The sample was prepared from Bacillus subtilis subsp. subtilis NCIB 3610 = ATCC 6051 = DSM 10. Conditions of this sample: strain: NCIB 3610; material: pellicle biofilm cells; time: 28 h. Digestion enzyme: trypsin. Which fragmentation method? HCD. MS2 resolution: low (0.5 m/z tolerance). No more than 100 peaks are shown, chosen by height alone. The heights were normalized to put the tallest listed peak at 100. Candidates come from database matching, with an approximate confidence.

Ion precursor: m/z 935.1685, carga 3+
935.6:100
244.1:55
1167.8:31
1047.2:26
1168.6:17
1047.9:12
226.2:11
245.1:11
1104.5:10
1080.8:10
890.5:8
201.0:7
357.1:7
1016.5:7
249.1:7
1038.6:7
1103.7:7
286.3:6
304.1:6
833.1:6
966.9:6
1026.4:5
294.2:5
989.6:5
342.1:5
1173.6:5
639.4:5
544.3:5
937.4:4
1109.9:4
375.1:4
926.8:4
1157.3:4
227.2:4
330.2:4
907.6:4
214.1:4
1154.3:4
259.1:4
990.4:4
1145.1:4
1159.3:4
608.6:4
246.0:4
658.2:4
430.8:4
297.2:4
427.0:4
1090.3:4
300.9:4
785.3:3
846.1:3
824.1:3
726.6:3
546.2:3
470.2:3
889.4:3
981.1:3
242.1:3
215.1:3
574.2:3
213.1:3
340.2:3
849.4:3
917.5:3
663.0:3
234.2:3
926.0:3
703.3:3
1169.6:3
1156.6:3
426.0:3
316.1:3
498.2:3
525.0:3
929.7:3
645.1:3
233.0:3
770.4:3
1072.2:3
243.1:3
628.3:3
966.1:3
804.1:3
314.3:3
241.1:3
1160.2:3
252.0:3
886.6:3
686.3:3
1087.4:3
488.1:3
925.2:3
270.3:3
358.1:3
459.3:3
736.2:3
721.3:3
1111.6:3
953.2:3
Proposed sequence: STDVLEIRELLEEHNAQDIQIIPK - very high
Modified residues: none
Elemental formula: C122H203N33O42
Error: +2.6 ppm
Share of listed intensity explained: 27%
Backbone bonds with an ion: 10 of 23
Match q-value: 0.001
Protein match: Pyruvate kinase (pyk, P80885)
Taxon: Bacillus subtilis
Observed mass: 2802.484 Da
Stretches of unproven order: S1-D3, V4-E6, I7-L10, L11-H14, N15-Q17, P23-K24
Peak identities:
226.2,y2-H2O
244.1,y2
304.1,b3
357.1,y3
470.2,y4
498.2,b5-H2O
645.1,b6
833.1,b14²⁺
989.6,b17²⁺
1026.4,b9-NH3
1047.2,b18²⁺
1103.7,b19²⁺
1156.6,b10
1167.8,b20²⁺